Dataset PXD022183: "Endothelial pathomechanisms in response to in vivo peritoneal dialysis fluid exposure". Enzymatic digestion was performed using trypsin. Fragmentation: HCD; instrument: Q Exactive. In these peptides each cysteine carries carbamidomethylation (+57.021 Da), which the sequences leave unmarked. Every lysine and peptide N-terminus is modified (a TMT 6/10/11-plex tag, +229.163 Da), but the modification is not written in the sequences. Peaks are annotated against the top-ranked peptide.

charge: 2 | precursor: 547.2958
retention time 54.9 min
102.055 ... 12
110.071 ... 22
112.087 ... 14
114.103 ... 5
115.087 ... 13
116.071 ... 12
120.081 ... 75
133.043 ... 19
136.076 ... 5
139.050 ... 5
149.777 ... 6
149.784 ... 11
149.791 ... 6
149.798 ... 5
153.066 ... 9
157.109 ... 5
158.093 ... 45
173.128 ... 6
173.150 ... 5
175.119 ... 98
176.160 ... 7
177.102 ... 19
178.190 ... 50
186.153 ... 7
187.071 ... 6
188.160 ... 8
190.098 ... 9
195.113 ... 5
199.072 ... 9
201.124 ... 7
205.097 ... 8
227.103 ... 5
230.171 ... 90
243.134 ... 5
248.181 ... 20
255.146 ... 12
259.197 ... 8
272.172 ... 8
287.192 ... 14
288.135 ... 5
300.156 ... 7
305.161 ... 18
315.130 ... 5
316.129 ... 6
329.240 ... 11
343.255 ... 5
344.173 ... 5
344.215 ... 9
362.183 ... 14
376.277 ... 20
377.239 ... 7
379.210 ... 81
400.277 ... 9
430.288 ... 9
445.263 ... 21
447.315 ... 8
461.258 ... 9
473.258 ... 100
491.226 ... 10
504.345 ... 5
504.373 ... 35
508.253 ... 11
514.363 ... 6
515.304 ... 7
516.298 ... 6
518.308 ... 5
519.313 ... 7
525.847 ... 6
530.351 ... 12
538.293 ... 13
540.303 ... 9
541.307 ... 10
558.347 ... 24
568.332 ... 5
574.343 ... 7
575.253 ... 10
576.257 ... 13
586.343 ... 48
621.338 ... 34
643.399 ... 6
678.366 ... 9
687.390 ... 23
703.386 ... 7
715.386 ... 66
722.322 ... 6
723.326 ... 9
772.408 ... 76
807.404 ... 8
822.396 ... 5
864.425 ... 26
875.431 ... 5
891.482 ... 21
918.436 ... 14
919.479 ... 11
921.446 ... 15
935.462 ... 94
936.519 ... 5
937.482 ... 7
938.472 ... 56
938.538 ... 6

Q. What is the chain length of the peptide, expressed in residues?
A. Its length is 8 residues.

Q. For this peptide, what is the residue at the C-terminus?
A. Arginine (R)

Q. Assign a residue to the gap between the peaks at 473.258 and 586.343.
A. Observed difference: 113.085. Matching residue: leucine or isoleucine (L/I). Residue mass: 113.084.

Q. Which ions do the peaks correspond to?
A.
- y1+ +R, 175.119
- y3+ +GF, 379.210
- y4+ +E, 508.253
- y5+ +I, 621.338
- y7+ +GE, 807.404
- b1+ +G, 287.192
- b2+ +G, 344.215
- b3+ +E, 473.258
- b4+ +I, 586.343
- b5+ +E, 715.386
- b6+ +G, 772.408
- b7+ +F, 919.479
- y1-H2O+, 157.109
- y1-NH3+, 158.093
- y2-NH3+, 305.161
- y3-NH3+, 362.183
- y4-NH3+, 491.226
- b4-H2O+, 568.332
- a1+, 259.197
- a3+, 445.263
- a4+, 558.347
- a5+, 687.390
- a7+, 891.482
- parent-H2O++, 538.293
- int GF-CO, 177.102
- int GE, 187.071
- int GF, 205.097
- int EI, 243.134
- int GEI, 300.156
- Imm-E, 102.055
- Imm-R-NH3, 112.087
- Imm-F, 120.081
- whole tag, 230.171

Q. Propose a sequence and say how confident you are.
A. GGEIEGFR [0.99]